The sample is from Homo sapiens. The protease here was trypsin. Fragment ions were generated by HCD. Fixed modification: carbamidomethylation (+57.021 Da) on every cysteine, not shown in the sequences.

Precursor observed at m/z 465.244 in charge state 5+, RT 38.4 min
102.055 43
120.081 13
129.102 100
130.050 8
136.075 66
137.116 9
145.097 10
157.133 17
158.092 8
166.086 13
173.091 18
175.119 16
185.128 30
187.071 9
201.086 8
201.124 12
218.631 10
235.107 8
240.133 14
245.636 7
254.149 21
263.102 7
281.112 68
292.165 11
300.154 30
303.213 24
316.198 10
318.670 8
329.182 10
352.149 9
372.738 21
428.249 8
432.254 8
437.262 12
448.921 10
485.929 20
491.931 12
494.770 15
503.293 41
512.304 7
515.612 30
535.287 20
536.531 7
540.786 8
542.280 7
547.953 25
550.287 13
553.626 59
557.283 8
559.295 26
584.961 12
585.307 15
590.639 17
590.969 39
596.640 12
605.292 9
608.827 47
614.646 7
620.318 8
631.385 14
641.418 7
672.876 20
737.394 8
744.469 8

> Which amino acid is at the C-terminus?
It is arginine (R).

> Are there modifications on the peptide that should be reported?
No, none.

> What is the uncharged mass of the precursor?
In daltons, 2321.184, from (m/z − 1.00728) × 5.

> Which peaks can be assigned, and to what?
* 136.075 = imm Y
* 553.626 = y14³⁺
* 608.827 = y10²⁺
* 102.055 = imm E
* 503.293 = y4
* 515.612 = y13³⁺
* 559.295 = y9²⁺
* 303.213 = y2
* 372.738 = y6²⁺
* 672.876 = y11²⁺
* 535.287 = b5
* 173.091 = int(TA)
* 175.119 = y1
* 494.770 = y8²⁺
* 631.385 = y5
* 550.287 = y9-H2O²⁺
* 437.262 = y7²⁺
* 596.640 = y15³⁺
* 491.931 = y12³⁺
* 292.165 = b2
* 316.198 = y5²⁺
* 448.921 = y11³⁺
* 329.182 = int(AEK)
* 145.097 = int(TA-CO)
* 737.394 = y12²⁺
* 620.318 = y16³⁺
* 428.249 = y7-H2O²⁺
* 432.254 = y3
* 158.092 = y1-NH3
* 744.469 = y6
* 201.086 = int(AE)

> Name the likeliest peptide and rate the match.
{"YKTAAENAEKVEDELKAEKR": 0.99}

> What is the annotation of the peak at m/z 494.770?
m/z 494.770, ion y8²⁺, the last 8 residues (DELKAEKR), charge 2+.

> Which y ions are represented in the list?
y1, y2, y3, y4, y5, y6, y7, y8, y9, y10, y11, y12, y13, y14, y15 and y16.

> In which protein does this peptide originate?
Leucine-rich repeat flightless-interacting protein 2 (LRRFIP2, Q9Y608), residues 661 to 680.

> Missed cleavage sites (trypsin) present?
Yes, 4; the enzyme did not cut after K2, K10, K16 and K19.